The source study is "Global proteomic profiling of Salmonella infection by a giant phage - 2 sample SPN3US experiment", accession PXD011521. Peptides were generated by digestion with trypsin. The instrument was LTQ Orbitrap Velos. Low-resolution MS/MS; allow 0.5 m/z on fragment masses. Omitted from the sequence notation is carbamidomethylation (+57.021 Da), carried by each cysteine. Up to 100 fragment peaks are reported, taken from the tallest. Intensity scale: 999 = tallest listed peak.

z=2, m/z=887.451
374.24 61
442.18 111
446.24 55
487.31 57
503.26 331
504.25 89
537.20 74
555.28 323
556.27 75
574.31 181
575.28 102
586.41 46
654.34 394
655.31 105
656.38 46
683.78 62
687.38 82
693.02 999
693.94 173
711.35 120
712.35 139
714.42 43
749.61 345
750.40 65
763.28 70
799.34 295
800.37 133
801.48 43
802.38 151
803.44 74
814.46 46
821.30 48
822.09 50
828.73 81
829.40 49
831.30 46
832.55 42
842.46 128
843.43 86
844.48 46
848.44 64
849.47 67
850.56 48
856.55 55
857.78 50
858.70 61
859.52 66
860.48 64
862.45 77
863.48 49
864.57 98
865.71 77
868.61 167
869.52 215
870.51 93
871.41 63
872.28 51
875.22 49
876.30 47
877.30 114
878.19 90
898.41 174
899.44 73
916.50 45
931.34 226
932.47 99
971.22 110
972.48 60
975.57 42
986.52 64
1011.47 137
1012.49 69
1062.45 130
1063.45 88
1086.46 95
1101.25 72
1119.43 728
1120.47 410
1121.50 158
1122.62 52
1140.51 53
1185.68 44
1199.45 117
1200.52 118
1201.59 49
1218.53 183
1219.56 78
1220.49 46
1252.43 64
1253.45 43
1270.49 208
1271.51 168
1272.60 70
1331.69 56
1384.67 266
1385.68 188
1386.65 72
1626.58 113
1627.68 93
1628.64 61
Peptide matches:
1) FEIPFELVSHEGLTR (good, 90%)
Molecular formula: C82H124N20O24 | Calculated monoisotopic mass: 1772.9097 Da | Explained intensity: 31% | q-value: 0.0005 | Measured neutral mass: 1772.887 Da | Order taken from the database: F1-E2, G12-R15
Fragment ions: 693.02 [y12++] | 749.61 [y13++] | 799.34 [y7] | 1384.67 [y12] | 1270.49 [y11-NH3] | 898.41 [y8] | 1271.51 [y11-NH3 iso1] | 712.35 [y6] | 1011.47 [y9] | 800.37 [y7 iso1] | 1062.45 [b9] | 1199.45 [b10] | 575.28 [y5] | 1063.45 [b9 iso1] | 899.44 [y8 iso1] | 763.28 [b6] | 1012.49 [y9 iso1] | 848.44 [a7] | 487.31 [b4] | 446.24 [y4] | 1140.51 [y10] | 975.57 [b8]